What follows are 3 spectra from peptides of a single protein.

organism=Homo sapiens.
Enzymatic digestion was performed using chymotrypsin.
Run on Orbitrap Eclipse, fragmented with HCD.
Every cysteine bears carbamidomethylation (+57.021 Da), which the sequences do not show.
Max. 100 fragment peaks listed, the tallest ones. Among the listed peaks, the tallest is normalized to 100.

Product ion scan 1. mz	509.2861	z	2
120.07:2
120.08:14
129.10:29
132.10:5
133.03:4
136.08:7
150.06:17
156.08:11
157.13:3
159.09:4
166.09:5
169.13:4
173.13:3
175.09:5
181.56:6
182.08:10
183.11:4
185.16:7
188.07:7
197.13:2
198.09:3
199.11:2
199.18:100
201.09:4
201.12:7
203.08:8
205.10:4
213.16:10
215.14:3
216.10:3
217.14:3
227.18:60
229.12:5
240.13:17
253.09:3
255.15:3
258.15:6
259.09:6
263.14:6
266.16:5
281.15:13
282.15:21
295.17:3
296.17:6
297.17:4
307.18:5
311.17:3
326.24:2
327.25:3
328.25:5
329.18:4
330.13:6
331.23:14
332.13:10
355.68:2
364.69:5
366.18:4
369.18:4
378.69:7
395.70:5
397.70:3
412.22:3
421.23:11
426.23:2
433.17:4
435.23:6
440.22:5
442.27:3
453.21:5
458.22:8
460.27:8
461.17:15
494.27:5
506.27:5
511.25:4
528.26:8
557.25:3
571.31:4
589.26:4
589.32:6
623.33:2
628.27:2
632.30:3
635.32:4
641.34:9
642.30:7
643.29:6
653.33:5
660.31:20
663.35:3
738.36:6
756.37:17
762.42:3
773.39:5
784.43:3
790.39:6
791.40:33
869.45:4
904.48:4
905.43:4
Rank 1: LIMAEEKAL
Confidence: 99%
Peaks accounted for:
199.18 a2
227.18 b2
791.40 y7
461.17 MAEE internal
331.23 y3
332.13 MAE internal
458.22 AEEK internal
460.27 y4
589.32 y5
435.23 b8-NH3++
330.13 AEE internal
773.39 y7-H2O
132.10 y1
904.48 y8
571.31 y5-H2O
869.45 b8-NH3
329.18 EKA internal
311.17 EKA-H2O internal
442.27 y4-H2O

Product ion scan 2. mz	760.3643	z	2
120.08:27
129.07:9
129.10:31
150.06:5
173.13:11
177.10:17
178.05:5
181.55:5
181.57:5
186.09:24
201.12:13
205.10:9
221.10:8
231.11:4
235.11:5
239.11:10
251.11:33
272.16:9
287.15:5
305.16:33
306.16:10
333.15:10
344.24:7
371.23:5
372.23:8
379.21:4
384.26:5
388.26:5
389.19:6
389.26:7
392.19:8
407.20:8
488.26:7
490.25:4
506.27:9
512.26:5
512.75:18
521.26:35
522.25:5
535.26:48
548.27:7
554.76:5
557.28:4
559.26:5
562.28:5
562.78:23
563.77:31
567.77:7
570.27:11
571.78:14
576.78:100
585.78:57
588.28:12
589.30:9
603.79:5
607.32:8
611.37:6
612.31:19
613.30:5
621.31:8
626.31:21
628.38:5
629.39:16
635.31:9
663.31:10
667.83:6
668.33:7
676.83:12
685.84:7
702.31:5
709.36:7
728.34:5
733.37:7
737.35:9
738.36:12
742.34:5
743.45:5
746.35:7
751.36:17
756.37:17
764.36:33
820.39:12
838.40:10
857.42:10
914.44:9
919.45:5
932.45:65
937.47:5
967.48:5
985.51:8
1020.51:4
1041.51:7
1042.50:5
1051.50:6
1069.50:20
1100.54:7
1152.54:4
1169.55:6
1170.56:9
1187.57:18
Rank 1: GAGFSDKTPAHTVTM
Confidence: 99%
Peaks accounted for:
576.78 b12-H2O++
932.45 b10
585.78 b12++
535.26 b11++
764.36 b8
305.16 a4
251.11 y2
120.08 imm(F)
186.09 b3
626.31 b13-H2O++
1069.50 b11
1187.57 y11
177.10 GF-CO internal
751.36 p-H2O++
756.37 y7
201.12 TV internal
738.36 y7-H2O
588.28 y5
676.83 b14-H2O++
570.27 y5-H2O
173.13 TV-CO internal
239.11 HT internal
333.15 b4
663.31 b7
857.42 y8
306.16 PAH internal
506.27 PAHTV internal
1170.56 b12
635.31 b13++
205.10 GF internal
914.44 b10-H2O
129.07 b2
221.10 HT-H2O internal
985.51 y9
607.32 PAHTVT internal
407.20 TPAH internal
685.84 b14++
1100.54 y10
746.35 b8-H2O
668.33 y12++ 13C
1041.51 a11
667.83 y12++
1051.50 b11-H2O
1169.55 y11-H2O
235.11 FS internal
150.06 y1
1152.54 b12-H2O

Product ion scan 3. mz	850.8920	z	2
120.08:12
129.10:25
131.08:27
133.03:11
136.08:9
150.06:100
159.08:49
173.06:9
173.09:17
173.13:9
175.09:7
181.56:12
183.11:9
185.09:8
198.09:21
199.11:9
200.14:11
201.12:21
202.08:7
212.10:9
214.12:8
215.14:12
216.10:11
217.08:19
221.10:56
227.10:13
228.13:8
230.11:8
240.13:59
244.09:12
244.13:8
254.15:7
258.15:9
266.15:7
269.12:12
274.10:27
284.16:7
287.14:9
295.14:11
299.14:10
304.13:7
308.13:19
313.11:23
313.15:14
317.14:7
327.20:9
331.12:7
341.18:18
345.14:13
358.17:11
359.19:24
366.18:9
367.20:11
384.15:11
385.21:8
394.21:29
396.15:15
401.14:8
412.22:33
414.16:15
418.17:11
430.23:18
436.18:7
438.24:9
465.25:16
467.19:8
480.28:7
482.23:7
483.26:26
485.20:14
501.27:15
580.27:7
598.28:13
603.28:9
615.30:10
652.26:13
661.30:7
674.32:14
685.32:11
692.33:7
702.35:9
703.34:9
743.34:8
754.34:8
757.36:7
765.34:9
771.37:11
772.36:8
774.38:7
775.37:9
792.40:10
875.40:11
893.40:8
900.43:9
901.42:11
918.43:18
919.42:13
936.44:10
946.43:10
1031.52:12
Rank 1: GTVTAANSSFLTDGASAM
Confidence: 99%
Peaks accounted for:
150.06 y1
240.13 b3-H2O
221.10 y2
159.08 b2
412.22 b5-H2O
274.10 TDG internal
131.08 a2
483.26 b6-H2O
359.19 b4
201.12 TV internal
198.09 GAS-H2O internal
308.13 y3
217.08 TD internal
341.18 b4-H2O
918.43 b10-H2O
430.23 b5
173.09 TA internal
501.27 b6
919.42 b10-NH3
345.14 TDGA internal
598.28 b7-NH3
652.26 y7
215.14 LT internal
120.08 imm(F)
1031.52 b11-H2O
244.09 DGA internal
216.10 GAS internal
418.17 y5-H2O
771.37 b9-H2O
358.17 TAAN internal
685.32 b8-NH3
615.30 b7
936.44 b10
173.06 DG internal
258.15 b3
287.14 GASA internal
173.13 TV-CO internal
765.34 y8
183.11 TV-H2O internal
702.35 b8
212.10 ASA-H2O internal
244.13 TAA internal
772.36 b9-NH3
230.11 ASA internal
331.12 DGAS internal
436.18 y5
202.08 NS internal

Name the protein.
Trifunctional enzyme subunit beta, mitochondrial (HADHB, P55084).

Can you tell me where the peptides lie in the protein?
GAGFSDKTPAHTVTM (122-136), GTVTAANSSFLTDGASAM (301-318), LIMAEEKAL (319-327).

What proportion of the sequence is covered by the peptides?
The protein has 474 residues and they cover 42 of them (9%).